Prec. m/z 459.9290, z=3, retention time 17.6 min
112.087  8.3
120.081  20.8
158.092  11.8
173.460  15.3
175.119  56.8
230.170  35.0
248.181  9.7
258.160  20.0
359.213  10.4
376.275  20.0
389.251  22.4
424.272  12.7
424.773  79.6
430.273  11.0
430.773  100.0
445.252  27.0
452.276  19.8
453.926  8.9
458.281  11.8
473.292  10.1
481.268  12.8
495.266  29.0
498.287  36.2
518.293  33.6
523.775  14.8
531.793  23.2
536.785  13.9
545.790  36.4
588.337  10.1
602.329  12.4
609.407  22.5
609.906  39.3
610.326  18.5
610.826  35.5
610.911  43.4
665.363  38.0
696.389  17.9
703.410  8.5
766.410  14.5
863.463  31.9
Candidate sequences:
1) (tmt)-ERPTFETLR - 99%
Molecular formula: C58[13C]4H101N16[15N]O18
Calculated mass: 1376.7615 Da
Intensity explained: 46%
Backbone bonds with an ion: 8 of 8
Taxon: Homo sapiens
Neutral mass: 1376.765 Da
Order not shown by the fragments: none
Marked peaks: y1 175.119; y3 389.251; y4 518.293; y5 665.363; y6 766.410; y7 863.463; b1 359.213; b2^2 258.160; b6^2 495.266; b7^2 545.790; b8^2 602.329; y1-17 158.092; b2-17 498.287; b4-17 696.389; b7-18^2 536.785; prec-18^3 453.926; imm R-17 112.087; imm F 120.081; whole tag 230.170

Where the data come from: This sample is of Homo sapiens origin. The sample: material: sperm from semen; clinical group: normal. The digesting enzyme was trypsin. The spectra come from Orbitrap Fusion, and fragmentation was by HCD.